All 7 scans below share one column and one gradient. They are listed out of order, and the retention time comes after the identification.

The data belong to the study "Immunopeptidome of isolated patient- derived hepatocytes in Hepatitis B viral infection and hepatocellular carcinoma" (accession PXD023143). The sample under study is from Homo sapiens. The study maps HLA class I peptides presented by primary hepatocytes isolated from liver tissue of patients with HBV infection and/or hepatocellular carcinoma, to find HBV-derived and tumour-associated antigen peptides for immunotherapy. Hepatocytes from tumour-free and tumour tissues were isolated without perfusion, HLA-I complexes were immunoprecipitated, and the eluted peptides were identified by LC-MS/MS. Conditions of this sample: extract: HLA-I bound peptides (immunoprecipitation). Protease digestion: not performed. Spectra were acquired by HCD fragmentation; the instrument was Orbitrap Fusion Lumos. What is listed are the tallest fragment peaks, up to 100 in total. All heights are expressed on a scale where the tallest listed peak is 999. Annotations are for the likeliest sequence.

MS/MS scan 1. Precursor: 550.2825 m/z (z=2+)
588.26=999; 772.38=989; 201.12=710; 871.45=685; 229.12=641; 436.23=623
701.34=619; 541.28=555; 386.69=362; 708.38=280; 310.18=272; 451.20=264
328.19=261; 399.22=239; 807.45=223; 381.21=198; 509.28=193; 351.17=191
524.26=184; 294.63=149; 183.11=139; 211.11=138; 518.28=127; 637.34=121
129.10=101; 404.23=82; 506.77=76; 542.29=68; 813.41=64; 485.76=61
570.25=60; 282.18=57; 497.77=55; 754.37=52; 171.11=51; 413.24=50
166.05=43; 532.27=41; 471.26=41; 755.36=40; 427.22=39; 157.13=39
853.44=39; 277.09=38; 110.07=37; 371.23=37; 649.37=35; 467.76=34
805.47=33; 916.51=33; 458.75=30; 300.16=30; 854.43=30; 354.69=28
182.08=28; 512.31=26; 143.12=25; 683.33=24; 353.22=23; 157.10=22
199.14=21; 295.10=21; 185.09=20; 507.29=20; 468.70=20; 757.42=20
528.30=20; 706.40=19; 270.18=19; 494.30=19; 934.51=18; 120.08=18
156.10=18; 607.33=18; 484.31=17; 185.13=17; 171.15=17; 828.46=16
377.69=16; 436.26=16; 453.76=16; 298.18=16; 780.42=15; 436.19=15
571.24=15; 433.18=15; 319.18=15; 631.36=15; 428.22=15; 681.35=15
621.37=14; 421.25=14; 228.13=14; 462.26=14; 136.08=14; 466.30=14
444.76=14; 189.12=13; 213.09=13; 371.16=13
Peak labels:
* 588.26 = y4
* 772.38 = y6
* 201.12 = a2
* 871.45 = y7
* 229.12 = b2
* 436.23 = y7(2+)
* 701.34 = y5
* 541.28 = parent-H2O(2+)
* 386.69 = y6(2+)
* 708.38 = y6-CH4SO
* 310.18 = b3-H2O
* 451.20 = y3
* 328.19 = b3
* 399.22 = b4
* 807.45 = y7-CH4SO
* 381.21 = b4-H2O
* 351.17 = y5(2+)
* 524.26 = y4-CH4SO
* 294.63 = y4(2+)
* 211.11 = b2-H2O
* 518.28 = parent-CH4SO(2+)
* 637.34 = y5-CH4SO
* 404.23 = y7-CH4SO(2+)
* 485.76 = y8(2+)
* 570.25 = y4-H2O
* 754.37 = y6-H2O
* 171.11 = int. VA
* 166.05 = y1
* 755.36 = y6-NH3
* 427.22 = y7-H2O(2+)
* 157.13 = int. AI-CO
* 853.44 = y7-H2O
* 277.09 = y2-H2O
* 110.07 = immonium H
* 371.23 = a4
* 649.37 = b6
* 467.76 = b8(2+)
* 805.47 = b7
* 458.75 = b8-H2O(2+)
* 854.43 = y7-NH3
* 354.69 = y6-CH4SO(2+)
* 512.31 = b5
* 143.12 = int. VA-CO
* 683.33 = y5-H2O
* 199.14 = int. VV
* 295.10 = y2
* 270.18 = int. VVA
* 494.30 = b5-H2O
* 934.51 = b8
* 484.31 = a5
* 185.13 = int. AI
* 171.15 = int. VV-CO
* 377.69 = y6-H2O(2+)
* 453.76 = y8-CH4SO(2+)
* 433.18 = y3-H2O
* 319.18 = y5-CH4SO(2+)
* 631.36 = b6-H2O
* 621.37 = a6
* 421.25 = int. VAIH
Top hit: EVVAIHREM[Oxidation]
How sure: near certain, 99%
Not ruled out: none in contention
Elution time: 30.4 minutes

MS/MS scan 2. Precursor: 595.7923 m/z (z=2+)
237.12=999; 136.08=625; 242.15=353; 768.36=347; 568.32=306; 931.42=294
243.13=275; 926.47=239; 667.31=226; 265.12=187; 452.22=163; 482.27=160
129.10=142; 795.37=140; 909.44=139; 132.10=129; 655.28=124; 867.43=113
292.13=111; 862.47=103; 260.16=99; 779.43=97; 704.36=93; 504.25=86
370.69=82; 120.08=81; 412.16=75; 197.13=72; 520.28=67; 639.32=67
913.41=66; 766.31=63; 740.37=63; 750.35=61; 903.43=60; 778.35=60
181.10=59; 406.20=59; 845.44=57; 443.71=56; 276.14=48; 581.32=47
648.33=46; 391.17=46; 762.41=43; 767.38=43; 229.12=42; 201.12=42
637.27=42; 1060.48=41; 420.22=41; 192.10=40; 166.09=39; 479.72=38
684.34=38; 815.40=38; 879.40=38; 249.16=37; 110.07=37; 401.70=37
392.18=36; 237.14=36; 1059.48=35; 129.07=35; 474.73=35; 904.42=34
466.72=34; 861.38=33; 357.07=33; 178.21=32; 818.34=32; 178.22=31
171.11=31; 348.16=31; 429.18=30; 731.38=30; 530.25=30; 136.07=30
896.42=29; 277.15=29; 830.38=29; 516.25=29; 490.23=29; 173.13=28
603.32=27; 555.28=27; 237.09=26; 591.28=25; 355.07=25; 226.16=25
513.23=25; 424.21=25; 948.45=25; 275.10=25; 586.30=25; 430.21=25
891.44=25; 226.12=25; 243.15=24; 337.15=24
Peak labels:
* 237.12 = a2
* 136.08 = immonium Y
* 242.15 = y2-H2O
* 768.36 = b6
* 931.42 = b7
* 243.13 = y2-NH3
* 926.47 = y7
* 265.12 = b2
* 909.44 = y7-NH3
* 132.10 = y1
* 655.28 = b5
* 867.43 = b7-CH4SO
* 292.13 = int. YQ
* 862.47 = y7-CH4SO
* 260.16 = y2
* 779.43 = y6
* 704.36 = b6-CH4SO
* 504.25 = int. M[Oxidation]KDL
* 412.16 = b3
* 520.28 = int. KDLY
* 913.41 = b7-H2O
* 740.37 = a6
* 750.35 = b6-H2O
* 903.43 = a7
* 406.20 = y3-NH3
* 276.14 = int. M[Oxidation]K
* 391.17 = int. M[Oxidation]KD
* 762.41 = y6-NH3
* 229.12 = int. DL
* 201.12 = int. DL-CO
* 637.27 = b5-H2O
* 1060.48 = b8 M+1
* 249.16 = int. LY-CO
* 392.18 = int. DLY
* 1059.48 = b8
* 348.16 = b3-CH4SO
* 530.25 = b8(2+)
* 277.15 = int. LY
* 591.28 = b5-CH4SO
Top hit: TYM[Oxidation]KDLYQL
How sure: near certain, 99%
Not ruled out: none in contention
Elution time: 57.5 minutes

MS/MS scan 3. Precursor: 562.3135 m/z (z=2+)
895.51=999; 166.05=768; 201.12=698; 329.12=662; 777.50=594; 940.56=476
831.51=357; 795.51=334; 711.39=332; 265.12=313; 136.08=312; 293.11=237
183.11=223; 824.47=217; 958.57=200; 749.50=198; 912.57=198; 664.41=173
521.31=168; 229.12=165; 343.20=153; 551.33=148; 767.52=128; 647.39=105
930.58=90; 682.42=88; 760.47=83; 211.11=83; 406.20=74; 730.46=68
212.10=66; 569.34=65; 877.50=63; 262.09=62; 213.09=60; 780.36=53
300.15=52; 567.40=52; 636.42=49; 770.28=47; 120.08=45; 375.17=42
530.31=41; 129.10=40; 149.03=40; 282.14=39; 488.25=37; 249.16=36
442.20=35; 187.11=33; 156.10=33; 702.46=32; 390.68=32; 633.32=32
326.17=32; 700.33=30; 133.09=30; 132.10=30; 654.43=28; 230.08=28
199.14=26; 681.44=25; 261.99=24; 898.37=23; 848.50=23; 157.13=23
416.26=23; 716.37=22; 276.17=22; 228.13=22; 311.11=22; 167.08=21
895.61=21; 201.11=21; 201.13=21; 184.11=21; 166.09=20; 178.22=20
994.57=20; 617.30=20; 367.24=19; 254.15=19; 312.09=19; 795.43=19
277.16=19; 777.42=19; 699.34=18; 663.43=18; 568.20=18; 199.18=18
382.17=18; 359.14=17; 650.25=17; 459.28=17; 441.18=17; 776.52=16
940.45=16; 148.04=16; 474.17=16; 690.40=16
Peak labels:
* 895.51 = y7
* 166.05 = y1
* 201.12 = a2
* 329.12 = y2
* 777.50 = b7-H2O
* 940.56 = b8-H2O
* 831.51 = y7-CH4SO
* 795.51 = b7
* 711.39 = y5
* 265.12 = y2-CH4SO
* 136.08 = immonium Y
* 824.47 = y6
* 958.57 = b8
* 664.41 = b6-H2O
* 229.12 = b2
* 551.33 = b5-H2O
* 767.52 = a7
* 647.39 = y5-CH4SO
* 930.58 = a8
* 682.42 = b6
* 760.47 = y6-CH4SO
* 211.11 = b2-H2O
* 569.34 = b5
* 300.15 = b3
* 530.31 = parent-CH4SO(2+)
* 282.14 = b3-H2O
* 249.16 = int. LY-CO
* 442.20 = y3
* 654.43 = a6
* 276.17 = b5-H2O(2+)
* 311.11 = y2-H2O
* 994.57 = y8
* 277.16 = int. LY
* 148.04 = y1-H2O
Top hit: EVAIRLLYM[Oxidation]
How sure: near certain, 99%
Not ruled out: none in contention
Elution time: 71.7 minutes

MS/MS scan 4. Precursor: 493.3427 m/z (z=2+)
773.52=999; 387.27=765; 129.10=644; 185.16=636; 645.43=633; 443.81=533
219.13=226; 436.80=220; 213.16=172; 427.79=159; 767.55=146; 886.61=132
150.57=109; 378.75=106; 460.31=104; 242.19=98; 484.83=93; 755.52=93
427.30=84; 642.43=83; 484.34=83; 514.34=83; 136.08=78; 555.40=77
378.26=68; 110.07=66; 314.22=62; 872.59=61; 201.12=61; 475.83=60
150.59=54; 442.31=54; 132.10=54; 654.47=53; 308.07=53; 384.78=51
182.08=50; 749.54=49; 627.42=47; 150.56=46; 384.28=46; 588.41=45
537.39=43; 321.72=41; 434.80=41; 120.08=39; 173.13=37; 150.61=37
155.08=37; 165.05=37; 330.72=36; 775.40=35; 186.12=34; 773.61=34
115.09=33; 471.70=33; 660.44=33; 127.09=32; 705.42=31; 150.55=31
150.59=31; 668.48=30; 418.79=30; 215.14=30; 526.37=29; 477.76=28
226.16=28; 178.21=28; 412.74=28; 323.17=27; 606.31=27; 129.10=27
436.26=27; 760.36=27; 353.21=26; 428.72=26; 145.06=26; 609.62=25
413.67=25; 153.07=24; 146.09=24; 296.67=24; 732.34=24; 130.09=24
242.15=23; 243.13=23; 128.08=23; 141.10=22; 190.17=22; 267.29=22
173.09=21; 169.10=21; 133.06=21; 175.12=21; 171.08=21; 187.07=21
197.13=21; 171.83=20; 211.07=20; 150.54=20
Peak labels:
* 773.52 = y7
* 387.27 = y7(2+)
* 185.16 = a2
* 645.43 = y6
* 443.81 = y8(2+)
* 219.13 = y2
* 213.16 = b2
* 427.79 = b8(2+)
* 767.55 = b7
* 886.61 = y8
* 378.75 = y7-NH3(2+)
* 460.31 = y4
* 242.19 = int. LK
* 484.83 = parent-NH3(2+)
* 755.52 = y7-H2O
* 427.30 = int. LKGK
* 484.34 = parent-H2O(2+)
* 378.26 = y7-H2O(2+)
* 314.22 = int. KGK
* 201.12 = y2-H2O
* 442.31 = int. KGKK
* 132.10 = y1
* 654.47 = b6
* 749.54 = b7-H2O
* 627.42 = y6-H2O
* 384.28 = b7(2+)
* 588.41 = y5
* 434.80 = y8-H2O(2+)
* 186.12 = int. KG
* 418.79 = b8-H2O(2+)
* 526.37 = b5
Top hit: VLKGKKLSL
How sure: near certain, 99%
Not ruled out: none in contention
Elution time: 33.7 minutes

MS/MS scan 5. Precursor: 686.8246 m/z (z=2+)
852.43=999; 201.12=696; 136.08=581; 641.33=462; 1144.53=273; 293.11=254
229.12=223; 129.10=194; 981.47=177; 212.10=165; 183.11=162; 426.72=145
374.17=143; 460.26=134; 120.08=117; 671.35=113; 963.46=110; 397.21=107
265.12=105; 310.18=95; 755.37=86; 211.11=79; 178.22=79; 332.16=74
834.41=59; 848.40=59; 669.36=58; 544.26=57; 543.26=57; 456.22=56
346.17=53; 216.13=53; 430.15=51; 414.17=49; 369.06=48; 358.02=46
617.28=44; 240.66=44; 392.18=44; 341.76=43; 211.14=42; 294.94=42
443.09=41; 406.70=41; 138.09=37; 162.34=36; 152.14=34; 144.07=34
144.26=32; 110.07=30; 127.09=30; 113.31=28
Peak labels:
* 852.43 = y7
* 201.12 = a2
* 136.08 = immonium Y
* 641.33 = y5
* 1144.53 = y9
* 293.11 = int. YE
* 229.12 = b2
* 981.47 = y8
* 212.10 = int. PN
* 426.72 = y7(2+)
* 374.17 = b3-H2O
* 460.26 = int. PFSK
* 120.08 = immonium F
* 671.35 = int. PNPFSK
* 963.46 = y8-H2O
* 397.21 = y3
* 265.12 = int. YE-CO
* 310.18 = y2
* 755.37 = y6
* 211.11 = b2-H2O
* 332.16 = int. PFS
* 834.41 = y7-H2O
* 543.26 = int. PNPFS
* 456.22 = int. PNPF
* 216.13 = int. SK
* 392.18 = b3
Top hit: EVYEPNPFSKY
How sure: near certain, 99%
Not ruled out: none in contention
Elution time: 63.8 minutes

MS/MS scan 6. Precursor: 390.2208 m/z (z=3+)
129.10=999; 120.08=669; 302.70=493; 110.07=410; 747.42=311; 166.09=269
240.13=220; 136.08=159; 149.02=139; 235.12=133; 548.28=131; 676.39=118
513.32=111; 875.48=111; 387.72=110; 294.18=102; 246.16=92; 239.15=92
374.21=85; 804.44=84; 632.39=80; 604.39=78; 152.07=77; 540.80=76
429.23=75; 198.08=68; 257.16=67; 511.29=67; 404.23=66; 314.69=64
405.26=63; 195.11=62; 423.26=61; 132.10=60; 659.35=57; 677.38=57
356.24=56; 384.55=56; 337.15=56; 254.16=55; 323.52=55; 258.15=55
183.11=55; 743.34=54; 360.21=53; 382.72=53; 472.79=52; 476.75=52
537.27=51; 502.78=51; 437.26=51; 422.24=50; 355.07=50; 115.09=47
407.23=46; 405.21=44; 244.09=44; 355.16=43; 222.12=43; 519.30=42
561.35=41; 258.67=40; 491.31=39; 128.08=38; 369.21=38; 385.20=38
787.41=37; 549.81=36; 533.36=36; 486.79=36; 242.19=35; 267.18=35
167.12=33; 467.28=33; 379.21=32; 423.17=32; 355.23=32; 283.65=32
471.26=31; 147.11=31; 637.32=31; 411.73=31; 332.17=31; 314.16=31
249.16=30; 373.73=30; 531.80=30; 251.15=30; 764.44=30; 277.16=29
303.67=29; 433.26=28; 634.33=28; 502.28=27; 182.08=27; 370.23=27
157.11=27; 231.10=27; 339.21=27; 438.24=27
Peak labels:
* 120.08 = immonium F
* 747.42 = b6
* 166.09 = y1
* 136.08 = immonium Y
* 548.28 = int. RYID
* 875.48 = b7
* 294.18 = y2
* 374.21 = b6(2+)
* 632.39 = b5
* 604.39 = a5
* 540.80 = y8-NH3(2+)
* 404.23 = y3-H2O
* 356.24 = b3
* 384.55 = parent-NH3(3+)
* 183.11 = b2-NH3
* 476.75 = y7-NH3(2+)
* 537.27 = y4
* 422.24 = y3
* 405.21 = y3-NH3
* 519.30 = b4
* 561.35 = int. KRYI
* 491.31 = a4
* 251.15 = b4-H2O(2+)
* 277.16 = y2-NH3
* 433.26 = int. RYI
* 339.21 = b3-NH3
* 438.24 = b7(2+)
Top hit: AKRYIDQKF
How sure: near certain, 99%
Not ruled out: none in contention
Elution time: 33.6 minutes

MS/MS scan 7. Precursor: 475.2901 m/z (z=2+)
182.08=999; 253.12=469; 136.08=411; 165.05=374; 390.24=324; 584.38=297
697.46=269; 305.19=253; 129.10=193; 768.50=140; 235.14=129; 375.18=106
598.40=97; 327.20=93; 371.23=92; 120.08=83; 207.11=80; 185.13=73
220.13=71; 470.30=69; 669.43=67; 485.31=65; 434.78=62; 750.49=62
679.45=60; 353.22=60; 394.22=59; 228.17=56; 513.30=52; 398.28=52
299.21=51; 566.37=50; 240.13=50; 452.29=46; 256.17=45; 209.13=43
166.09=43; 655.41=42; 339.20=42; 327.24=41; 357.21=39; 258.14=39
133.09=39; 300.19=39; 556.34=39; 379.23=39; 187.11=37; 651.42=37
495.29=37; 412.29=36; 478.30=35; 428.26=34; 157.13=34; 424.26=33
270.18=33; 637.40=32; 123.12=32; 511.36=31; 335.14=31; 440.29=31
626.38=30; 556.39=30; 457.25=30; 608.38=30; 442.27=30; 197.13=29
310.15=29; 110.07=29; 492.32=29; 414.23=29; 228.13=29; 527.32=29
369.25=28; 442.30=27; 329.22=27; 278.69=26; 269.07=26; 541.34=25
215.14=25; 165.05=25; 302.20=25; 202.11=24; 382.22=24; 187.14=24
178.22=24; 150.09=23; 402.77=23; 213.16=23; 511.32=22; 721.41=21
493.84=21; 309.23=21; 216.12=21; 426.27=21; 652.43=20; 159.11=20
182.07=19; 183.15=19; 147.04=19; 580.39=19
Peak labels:
* 182.08 = y1
* 253.12 = y2
* 136.08 = immonium Y
* 584.38 = b6
* 697.46 = b7
* 768.50 = b8
* 371.23 = int. ASVL
* 185.13 = int. LA
* 485.31 = b5
* 750.49 = b8-H2O
* 679.45 = b7-H2O
* 228.17 = b2
* 398.28 = b4
* 299.21 = int. KVA
* 566.37 = b6-H2O
* 240.13 = int. VAS-H2O
* 327.24 = b3
* 357.21 = int. VASV
* 258.14 = int. VAS
* 300.19 = int. SVL
* 187.11 = int. SV
* 157.13 = int. LA-CO
* 556.39 = a6
* 213.16 = int. VL
* 309.23 = b3-H2O
* 159.11 = int. SV-CO
Top hit: VKVASVLAY
How sure: near certain, 99%
Not ruled out: none in contention
Elution time: 59.8 minutes